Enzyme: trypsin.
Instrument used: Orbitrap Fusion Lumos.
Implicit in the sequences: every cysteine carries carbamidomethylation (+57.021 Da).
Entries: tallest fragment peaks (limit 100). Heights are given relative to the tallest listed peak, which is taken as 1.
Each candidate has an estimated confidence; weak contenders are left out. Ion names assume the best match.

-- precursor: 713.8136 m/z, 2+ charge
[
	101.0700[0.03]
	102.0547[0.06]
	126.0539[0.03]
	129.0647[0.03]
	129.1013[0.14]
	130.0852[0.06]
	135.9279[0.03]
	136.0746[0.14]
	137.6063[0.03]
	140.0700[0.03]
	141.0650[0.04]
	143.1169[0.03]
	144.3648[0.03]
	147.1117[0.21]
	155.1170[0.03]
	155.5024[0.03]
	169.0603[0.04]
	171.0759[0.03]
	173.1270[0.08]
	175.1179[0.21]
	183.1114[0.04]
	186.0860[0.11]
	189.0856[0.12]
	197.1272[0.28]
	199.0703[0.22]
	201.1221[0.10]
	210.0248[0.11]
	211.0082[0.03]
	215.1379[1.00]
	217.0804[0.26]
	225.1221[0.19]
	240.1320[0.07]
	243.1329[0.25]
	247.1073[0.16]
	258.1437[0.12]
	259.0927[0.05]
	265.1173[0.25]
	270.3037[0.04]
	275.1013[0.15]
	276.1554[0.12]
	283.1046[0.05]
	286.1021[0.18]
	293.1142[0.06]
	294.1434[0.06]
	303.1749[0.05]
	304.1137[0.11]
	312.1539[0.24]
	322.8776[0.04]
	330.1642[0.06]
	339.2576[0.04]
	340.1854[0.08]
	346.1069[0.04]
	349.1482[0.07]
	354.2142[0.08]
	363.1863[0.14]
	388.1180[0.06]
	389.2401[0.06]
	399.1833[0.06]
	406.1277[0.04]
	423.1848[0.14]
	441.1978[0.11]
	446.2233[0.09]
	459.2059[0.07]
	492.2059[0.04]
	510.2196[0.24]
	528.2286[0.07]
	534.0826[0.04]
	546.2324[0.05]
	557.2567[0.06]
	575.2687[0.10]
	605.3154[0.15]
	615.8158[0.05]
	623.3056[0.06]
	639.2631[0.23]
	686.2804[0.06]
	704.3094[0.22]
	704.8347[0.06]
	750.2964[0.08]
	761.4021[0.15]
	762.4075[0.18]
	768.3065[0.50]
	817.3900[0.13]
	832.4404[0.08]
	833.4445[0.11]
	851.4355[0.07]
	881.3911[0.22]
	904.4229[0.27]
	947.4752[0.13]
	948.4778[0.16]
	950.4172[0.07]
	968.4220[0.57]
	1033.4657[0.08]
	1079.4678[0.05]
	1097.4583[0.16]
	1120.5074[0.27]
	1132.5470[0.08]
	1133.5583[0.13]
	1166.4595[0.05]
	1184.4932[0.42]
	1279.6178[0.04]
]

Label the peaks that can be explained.
mz,ion
215.1379,a2
968.4220,y8
768.3065,y6
1184.4932,y10
904.4229,y8-CH4SO
217.0804,int SE
243.1329,b2
312.1539,b3-H2O
510.2196,y4
639.2631,y5
881.3911,y7
199.0703,int SE-H2O
704.3094,y6-CH4SO
147.1117,y1
225.1221,b2-H2O
286.1021,int SES-H2O
1097.4583,y9
129.1013,y1-H2O
363.1863,y3
817.3900,y7-CH4SO
189.0856,int SE-CO
258.1437,y2-H2O
276.1554,y2
304.1137,int SES
441.1978,y7²⁺
201.1221,int LS
575.2687,y5-CH4SO
446.2233,y4-CH4SO
1033.4657,y9-CH4SO
750.2964,y6-H2O
173.1270,int LS-CO
459.2059,b4
528.2286,b5-H2O
950.4172,y8-H2O
330.1642,b3
102.0547,a1
130.0852,y1-NH3
388.1180,int EEM(+15.99)-H2O
259.0927,int EE
546.2324,b5
492.2059,y4-H2O
406.1277,int EEM(+15.99)
183.1114,int LS-H2O

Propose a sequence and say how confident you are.
ELSESIEEM(+15.99)SEK (prob. 0.99)

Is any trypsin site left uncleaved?
Missed cleavages: none.

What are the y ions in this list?
y1, y2, y3, y4, y5, y6, y7, y8, y9 and y10.

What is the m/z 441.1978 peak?
At m/z 441.1978: y7²⁺, corresponding to the last 7 residues (IEEMSEK), charge 2+.

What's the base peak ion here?
m/z 215.1379 corresponds to a2, i.e. the first 2 residues (EL), charge 1+, minus CO.